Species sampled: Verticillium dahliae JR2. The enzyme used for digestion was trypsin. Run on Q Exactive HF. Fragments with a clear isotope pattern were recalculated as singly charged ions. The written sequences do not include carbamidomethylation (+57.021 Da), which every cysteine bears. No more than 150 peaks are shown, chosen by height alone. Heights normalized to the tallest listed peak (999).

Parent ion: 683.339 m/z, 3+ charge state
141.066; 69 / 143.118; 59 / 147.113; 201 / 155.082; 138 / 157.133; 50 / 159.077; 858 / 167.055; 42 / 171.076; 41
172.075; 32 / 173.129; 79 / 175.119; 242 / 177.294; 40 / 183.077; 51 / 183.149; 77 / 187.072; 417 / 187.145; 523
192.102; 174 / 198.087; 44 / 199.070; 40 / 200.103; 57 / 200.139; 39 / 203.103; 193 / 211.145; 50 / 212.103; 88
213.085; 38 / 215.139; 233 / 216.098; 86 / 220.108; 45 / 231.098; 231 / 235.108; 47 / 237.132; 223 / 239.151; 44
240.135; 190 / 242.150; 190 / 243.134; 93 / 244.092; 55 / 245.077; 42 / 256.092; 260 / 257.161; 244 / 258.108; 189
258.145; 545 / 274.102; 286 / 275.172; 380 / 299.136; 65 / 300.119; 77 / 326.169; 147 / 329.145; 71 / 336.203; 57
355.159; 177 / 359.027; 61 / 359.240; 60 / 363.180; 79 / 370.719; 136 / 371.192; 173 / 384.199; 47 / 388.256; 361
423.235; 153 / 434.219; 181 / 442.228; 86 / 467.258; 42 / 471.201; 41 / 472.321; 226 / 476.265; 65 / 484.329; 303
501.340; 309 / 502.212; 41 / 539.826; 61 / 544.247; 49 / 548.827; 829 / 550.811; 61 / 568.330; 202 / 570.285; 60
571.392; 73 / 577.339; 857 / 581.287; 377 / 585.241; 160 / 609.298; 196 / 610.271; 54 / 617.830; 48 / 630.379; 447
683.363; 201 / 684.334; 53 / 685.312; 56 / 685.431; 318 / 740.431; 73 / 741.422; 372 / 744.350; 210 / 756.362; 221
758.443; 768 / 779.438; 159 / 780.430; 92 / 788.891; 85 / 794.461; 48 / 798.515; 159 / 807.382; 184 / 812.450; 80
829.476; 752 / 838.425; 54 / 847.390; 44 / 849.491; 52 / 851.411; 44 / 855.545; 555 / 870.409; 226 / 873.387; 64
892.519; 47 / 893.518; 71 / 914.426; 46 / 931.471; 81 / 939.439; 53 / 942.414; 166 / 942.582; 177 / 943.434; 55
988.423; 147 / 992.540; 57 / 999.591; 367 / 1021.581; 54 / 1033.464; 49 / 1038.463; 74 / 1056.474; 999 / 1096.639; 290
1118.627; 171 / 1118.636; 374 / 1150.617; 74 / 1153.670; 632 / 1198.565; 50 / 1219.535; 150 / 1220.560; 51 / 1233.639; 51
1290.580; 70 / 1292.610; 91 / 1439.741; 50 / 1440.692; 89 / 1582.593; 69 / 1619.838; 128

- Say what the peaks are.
  147.113 (y1 +K); 275.172 (y2 +Q); 388.256 (y3 +I); 501.340 (y4 +L); 630.379 (y5 +E); 758.443 (y6 +Q); 829.476 (y7 +A); 992.540 (y8 +Y); 788.891 (y13²⁺); 838.425 (y14²⁺ +V); 931.471 (y16²⁺ +SV); 187.072 (b2 +DA); 274.102 (b3 +S); 609.298 (b6 +VVH); 756.362 (b7 +F); 1056.474 (b10 +GEN); 1219.535 (b11 +Y); 610.271 (b11²⁺); 1290.580 (b12 +A); 257.161 (y2-H2O); 258.145 (y2-NH3); 740.431 (y6-H2O); 741.422 (y6-NH3); 370.719 (y6-H2O²⁺); 812.450 (y7-NH3); 256.092 (b3-H2O); 355.159 (b4-H2O); 1038.463 (b10-H2O); 159.077 (a2); 200.103 (internal AQ); 215.139 (internal EL-CO); 216.098 (internal EN-CO); 235.108 (internal YA); 237.132 (internal VH); 242.150 (internal IQ); 243.134 (internal EL); 244.092 (internal EN); 258.108 (internal QE); 329.145 (internal AQE); 336.203 (internal VVH); 371.192 (internal QEL); 423.235 (internal SVVH); 442.228 (internal AQEL); 471.201 (internal HFGE)

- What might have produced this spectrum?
  DASVVHFGENYAQELIQK (secure)

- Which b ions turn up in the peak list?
  b2, b3, b6, b7, b10, b11 and b12.

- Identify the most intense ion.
  m/z 1056.474 is b10: the first 10 residues (DASVVHFGEN), charge 1+.